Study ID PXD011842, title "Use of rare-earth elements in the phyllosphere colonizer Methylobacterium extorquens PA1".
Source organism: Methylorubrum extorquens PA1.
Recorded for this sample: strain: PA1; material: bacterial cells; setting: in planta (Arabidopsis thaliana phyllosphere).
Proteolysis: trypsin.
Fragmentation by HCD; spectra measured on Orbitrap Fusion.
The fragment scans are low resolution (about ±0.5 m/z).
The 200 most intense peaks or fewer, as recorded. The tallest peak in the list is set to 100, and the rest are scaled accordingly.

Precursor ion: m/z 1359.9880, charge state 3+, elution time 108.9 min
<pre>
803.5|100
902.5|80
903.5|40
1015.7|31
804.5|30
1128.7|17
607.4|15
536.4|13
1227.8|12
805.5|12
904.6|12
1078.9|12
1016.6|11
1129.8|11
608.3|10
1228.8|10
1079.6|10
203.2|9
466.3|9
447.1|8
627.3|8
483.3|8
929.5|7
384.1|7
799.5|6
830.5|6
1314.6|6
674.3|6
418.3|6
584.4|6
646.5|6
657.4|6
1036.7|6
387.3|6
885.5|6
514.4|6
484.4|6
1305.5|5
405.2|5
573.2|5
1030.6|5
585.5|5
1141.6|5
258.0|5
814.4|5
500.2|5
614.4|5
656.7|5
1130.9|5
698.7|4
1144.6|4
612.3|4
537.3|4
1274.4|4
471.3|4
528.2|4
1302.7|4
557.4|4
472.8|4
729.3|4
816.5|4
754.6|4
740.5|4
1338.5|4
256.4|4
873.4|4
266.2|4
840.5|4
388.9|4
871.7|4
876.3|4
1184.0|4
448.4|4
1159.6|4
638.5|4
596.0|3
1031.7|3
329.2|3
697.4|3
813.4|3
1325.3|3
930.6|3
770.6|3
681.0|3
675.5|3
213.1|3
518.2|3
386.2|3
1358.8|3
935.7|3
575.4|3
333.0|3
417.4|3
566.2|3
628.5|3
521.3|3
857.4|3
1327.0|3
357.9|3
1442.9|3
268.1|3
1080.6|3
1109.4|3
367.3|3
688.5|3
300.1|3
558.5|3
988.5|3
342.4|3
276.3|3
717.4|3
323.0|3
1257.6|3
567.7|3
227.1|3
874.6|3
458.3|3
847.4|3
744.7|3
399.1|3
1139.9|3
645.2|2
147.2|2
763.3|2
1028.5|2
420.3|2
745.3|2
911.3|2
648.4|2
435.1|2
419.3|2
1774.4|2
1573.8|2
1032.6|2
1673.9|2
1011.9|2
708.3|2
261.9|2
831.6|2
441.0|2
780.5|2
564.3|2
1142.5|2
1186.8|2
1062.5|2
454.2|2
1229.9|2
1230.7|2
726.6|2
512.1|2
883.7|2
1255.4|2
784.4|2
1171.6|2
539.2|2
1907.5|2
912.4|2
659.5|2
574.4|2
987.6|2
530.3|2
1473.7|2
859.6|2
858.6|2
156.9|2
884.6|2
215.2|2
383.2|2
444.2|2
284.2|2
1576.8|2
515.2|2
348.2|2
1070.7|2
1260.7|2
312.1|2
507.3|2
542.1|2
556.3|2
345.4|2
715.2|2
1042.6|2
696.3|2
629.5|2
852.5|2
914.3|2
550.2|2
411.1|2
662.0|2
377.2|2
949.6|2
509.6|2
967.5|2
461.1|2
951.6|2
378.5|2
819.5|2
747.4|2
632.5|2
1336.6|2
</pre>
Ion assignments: y7 803.5, y8 902.5, y8 13C 903.5, y9 1015.7, y7 13C 804.5, y10 1128.7, y5 607.4, y4 536.4, y11 1227.8, y20(2+) 1078.9, y9 13C 1016.6, y10 13C 1129.8, y11 13C 1228.8, b2 203.2, b7 674.3, y3-H2O 387.3, y3 405.2, y4 13C 537.3, b6-H2O 557.4, b8-H2O 816.5, b7 13C 675.5, b6 575.4, b4 417.4, y6-H2O 688.5, y2 276.3, y1 147.2, y15 1673.9
Possible identities: {"TTDVTGVC[Carbamidomethyl]TLPEGTEMVMPGDNVTMDVVLIVPVAMEEK": "good, 90%"}
PTMs: carbamidomethylation on C8 | Calculated mass: 4076.9376 Da | Precursor mass error: +1.1 ppm | Intensity explained: 43% | Cleavages seen: 16 of 37 | Neutral mass: 4076.942 Da